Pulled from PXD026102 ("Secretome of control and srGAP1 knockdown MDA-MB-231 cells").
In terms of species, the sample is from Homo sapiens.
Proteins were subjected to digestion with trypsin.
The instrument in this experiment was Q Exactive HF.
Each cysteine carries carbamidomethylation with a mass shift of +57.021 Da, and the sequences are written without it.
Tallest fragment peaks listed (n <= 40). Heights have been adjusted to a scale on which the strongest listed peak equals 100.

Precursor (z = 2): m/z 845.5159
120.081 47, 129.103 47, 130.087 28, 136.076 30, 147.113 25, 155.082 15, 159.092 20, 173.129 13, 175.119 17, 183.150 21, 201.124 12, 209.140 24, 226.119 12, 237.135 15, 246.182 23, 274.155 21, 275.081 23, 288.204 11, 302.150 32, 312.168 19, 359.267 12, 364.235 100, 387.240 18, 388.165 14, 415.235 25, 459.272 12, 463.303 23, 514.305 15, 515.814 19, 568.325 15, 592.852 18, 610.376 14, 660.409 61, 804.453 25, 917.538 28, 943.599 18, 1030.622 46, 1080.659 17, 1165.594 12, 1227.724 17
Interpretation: ILHVFHGLLPGFLVK, 99%
Modifications: none
Calculated mass: 1689.0130 Da
Precursor mass error: +2.5 ppm
Share of listed intensity explained: 73%
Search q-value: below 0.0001
Source protein: Proprotein convertase subtilisin/kexin type 9 (PCSK9, Q8NBP7)
Species: Homo sapiens
Neutral mass: 1689.017 Da
Peak identities:
b3: 364.235
y6: 660.409
imm. F: 120.081
y1-H2O: 129.103
b9: 1030.622
internal-PGF: 302.150
y1-NH3: 130.087
b8: 917.538
b7: 804.453
internal-LPGF: 415.235
y1: 147.113
internal-HV-CO: 209.140
y2: 246.182
b4: 463.303
b9(2+): 515.814
b11(2+): 592.852
y9: 943.599
y11: 1227.724
y10: 1080.659
internal-PG: 155.082
internal-HV: 237.135
internal-PGFLV: 514.305
b5: 610.376
b8(2+): 459.272
y3: 359.267